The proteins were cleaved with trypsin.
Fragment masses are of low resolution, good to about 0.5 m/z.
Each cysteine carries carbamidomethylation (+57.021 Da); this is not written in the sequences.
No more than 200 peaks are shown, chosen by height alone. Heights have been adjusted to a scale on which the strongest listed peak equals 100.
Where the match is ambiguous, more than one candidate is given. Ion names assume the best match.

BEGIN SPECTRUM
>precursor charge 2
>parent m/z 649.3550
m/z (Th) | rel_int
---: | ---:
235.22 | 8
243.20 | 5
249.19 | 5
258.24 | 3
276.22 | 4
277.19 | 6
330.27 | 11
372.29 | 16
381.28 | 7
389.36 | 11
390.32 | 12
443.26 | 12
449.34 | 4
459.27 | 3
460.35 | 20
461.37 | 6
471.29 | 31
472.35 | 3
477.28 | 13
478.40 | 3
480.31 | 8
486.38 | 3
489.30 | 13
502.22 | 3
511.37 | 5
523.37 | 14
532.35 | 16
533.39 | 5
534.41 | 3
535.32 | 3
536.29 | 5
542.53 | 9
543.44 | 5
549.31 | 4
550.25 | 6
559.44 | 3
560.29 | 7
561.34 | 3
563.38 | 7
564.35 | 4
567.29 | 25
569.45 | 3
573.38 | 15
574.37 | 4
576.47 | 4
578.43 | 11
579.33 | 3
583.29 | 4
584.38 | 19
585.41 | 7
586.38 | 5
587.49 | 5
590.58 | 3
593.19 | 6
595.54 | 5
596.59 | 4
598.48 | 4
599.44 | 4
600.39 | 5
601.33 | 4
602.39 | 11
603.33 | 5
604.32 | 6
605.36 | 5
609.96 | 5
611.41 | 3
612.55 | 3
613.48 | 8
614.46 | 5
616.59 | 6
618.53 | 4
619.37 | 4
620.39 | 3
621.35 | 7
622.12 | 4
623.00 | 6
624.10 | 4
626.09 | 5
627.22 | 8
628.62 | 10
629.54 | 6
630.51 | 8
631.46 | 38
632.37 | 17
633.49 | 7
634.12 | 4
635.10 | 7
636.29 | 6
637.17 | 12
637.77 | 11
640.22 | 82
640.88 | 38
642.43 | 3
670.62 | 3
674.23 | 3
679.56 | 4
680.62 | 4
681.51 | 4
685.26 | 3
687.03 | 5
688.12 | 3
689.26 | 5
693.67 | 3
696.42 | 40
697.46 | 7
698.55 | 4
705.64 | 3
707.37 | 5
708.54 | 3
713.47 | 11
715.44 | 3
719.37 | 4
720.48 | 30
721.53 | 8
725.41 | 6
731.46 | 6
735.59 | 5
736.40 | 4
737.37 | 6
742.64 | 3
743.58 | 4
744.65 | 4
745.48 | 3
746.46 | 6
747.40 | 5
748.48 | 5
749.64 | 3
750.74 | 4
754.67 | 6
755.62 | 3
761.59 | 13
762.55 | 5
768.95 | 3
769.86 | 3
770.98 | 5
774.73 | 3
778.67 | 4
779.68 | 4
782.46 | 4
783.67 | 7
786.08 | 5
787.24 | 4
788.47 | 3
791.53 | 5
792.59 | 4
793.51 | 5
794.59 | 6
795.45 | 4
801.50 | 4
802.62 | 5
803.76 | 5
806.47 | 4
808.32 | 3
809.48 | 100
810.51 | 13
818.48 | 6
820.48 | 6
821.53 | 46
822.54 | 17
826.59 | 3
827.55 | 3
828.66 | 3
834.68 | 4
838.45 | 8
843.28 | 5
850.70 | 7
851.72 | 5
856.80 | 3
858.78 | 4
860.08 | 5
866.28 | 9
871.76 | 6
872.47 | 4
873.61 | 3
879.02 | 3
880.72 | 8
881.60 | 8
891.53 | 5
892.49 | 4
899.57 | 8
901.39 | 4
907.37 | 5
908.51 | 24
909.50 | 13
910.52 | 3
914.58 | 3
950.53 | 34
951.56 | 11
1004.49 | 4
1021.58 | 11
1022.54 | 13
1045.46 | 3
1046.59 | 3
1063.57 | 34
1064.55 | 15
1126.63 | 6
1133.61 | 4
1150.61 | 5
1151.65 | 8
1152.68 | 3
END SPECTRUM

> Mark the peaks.
y2	276.22
y3	389.36
y4	460.35
y5	573.38
y6	720.48
y7	821.53
y8	950.53
y9	1063.57
y9^2	532.35
b2	235.22
b4	477.28
b5	578.43
b6	725.41
b7	838.45
b9	1022.54
b10	1151.65
y3-17	372.29
y4-17	443.26
b3-18	330.27
b4-18	459.27
b5-18	560.29
b6-18	707.37
b7-18	820.48
b8-18	891.53
parent-18^2	640.22
y4 isotope	461.37
b4 isotope	478.40
b5-18 isotope	561.34
y5 isotope	574.37
b5 isotope	579.33
y6 isotope	721.53
y7 isotope	822.54
b8-18 isotope	892.49
y8 isotope	951.56
y9 isotope	1064.55
b10 isotope	1152.68

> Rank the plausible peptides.
1. FSLETFLALEK (0.99)